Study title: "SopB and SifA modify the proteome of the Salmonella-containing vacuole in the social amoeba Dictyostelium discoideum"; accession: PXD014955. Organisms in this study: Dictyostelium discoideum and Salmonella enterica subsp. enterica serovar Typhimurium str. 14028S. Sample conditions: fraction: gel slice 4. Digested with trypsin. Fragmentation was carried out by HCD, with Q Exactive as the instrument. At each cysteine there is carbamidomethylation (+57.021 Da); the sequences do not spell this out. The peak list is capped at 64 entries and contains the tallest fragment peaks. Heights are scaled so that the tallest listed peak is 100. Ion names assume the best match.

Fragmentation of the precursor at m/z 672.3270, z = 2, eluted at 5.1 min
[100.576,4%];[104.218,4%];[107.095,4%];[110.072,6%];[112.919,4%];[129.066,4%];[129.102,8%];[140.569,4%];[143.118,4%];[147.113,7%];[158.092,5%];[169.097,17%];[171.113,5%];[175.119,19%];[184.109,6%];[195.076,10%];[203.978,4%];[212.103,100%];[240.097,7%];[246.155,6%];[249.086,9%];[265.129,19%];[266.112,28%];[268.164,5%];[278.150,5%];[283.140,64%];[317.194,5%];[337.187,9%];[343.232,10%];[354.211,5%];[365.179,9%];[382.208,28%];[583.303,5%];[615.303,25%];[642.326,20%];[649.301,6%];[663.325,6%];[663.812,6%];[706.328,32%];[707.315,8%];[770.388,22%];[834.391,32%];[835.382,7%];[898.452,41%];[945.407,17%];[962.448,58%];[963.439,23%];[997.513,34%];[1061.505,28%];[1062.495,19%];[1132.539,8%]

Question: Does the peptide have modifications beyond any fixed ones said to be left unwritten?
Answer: Yes: oxidation on M9.

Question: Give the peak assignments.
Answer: {"internal GA": 129.066, "internal AV-CO": 143.118, "y1-NH3": 158.092, "internal PA": 169.097, "internal AV": 171.113, "y1": 175.119, "a2": 184.109, "b2-NH3": 195.076, "b2": 212.103, "y2": 246.155, "b3-H2O": 265.129, "b3-NH3": 266.112, "internal PAV": 268.164, "b3": 283.140, "y3": 317.194, "a4": 354.211, "b4-NH3": 365.179, "b4": 382.208, "y12-CH4SO 2+": 583.303, "y12 2+": 615.303, "y7-CH4SO": 642.326, "y6": 649.301, "p-H2O 2+": 663.325, "p-NH3 2+": 663.812, "y7": 706.328, "y8-CH4SO": 770.388, "y8": 834.391, "y9-CH4SO": 898.452, "y9-NH3": 945.407, "y9": 962.448, "y10-CH4SO": 997.513, "y10": 1061.505, "y11": 1132.539}

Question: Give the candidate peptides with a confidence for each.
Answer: NPAVQQGAM[Oxidation]NAAR
Estimated probability: 0.99
Also possible: none found

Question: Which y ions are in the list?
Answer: y1, y2, y3, y6, y7, y8, y9, y10, y11 and y12.

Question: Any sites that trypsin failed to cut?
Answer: No missed cleavages.

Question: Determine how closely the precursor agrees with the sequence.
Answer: Calculated m/z 672.3279 implies an error of -1.3 ppm.

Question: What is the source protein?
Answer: BAR domain-containing protein (DDB_G0287257, Q54KM5, Dictyostelium discoideum), residues 474 to 486.